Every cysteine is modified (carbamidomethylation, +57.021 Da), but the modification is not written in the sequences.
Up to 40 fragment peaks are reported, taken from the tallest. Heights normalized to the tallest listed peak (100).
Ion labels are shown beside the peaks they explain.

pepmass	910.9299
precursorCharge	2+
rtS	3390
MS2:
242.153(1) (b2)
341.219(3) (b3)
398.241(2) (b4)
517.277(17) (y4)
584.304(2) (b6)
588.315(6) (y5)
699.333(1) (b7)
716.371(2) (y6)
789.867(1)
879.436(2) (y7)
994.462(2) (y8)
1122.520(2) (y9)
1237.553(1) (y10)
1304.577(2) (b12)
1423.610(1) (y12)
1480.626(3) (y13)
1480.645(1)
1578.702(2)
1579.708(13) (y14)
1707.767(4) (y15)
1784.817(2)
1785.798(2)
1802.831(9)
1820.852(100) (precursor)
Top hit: IQVGN[Deamidated]ADQDYQAPSWK
Estimated confidence: fairly high
Next best: none
Theoretical neutral mass: 1819.8377 Da | Mass error: +4.1 ppm | Intensity explained: 91% | Cleavages seen: 11 of 15 | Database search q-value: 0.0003 | Source protein: Tail fiber protein (A0A6M4B7C7) | Protein positions: 361-376 | Order not fixed by the main ion series: N5-A6, P13-K16

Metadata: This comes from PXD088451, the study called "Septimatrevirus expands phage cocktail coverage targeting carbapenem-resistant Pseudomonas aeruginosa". Digestion protease: trypsin. Data acquired on timsTOF HT.